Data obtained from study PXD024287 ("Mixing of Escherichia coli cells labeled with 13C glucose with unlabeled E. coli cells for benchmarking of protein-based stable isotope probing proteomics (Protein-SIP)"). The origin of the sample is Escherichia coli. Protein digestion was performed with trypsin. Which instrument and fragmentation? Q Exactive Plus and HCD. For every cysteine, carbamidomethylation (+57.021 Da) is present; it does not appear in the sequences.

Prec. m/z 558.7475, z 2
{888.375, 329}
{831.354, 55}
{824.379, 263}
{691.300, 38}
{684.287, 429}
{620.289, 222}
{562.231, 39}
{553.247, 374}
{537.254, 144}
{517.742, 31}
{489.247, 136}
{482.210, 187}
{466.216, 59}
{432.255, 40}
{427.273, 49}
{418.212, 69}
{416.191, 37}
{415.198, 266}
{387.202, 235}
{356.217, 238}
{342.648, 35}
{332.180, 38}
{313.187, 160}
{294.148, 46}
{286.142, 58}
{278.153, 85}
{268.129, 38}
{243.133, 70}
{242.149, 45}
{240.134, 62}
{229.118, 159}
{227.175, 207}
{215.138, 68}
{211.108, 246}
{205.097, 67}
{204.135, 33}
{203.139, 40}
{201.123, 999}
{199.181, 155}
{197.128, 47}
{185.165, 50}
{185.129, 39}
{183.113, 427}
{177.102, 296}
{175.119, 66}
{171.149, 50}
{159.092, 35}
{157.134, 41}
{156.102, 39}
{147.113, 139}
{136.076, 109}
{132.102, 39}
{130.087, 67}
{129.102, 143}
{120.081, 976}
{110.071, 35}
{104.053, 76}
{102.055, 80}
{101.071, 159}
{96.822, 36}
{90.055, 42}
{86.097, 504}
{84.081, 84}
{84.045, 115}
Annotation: 147.113 (y1+ +K) | 278.153 (y2+ +M) | 466.216 (y4+ +GM) | 537.254 (y5+ +A) | 684.287 (y6+ +M(ox)) | 342.648 (y6++) | 831.354 (y7+ +F) | 888.375 (y8+ +G) | 229.118 (b2+ +EV) | 286.142 (b3+ +G) | 129.102 (y1-H2O+) | 130.087 (y1-NH3+) | 620.289 (y6-CH4SO+) | 824.379 (y8-CH4SO+) | 211.108 (b2-H2O+) | 268.129 (b3-H2O+) | 415.198 (b4-H2O+) | 562.231 (b5-H2O+) | 102.055 (a1+) | 201.123 (a2+) | 177.102 (int. GF-CO) | 205.097 (int. GF) | 84.045 (immonium E-H2O) | 84.081 (immonium K-NH3) | 104.053 (immonium M) | 120.081 (immonium F)
Best match: EVGFM(ox)AGMMK
Probability: 0.40
Other candidates: EVGFMAGM(ox)MK, 0.30; EVGFMAGMM(ox)K, 0.25
Localization is not certain.
Precursor neutral mass: 1115.480 Da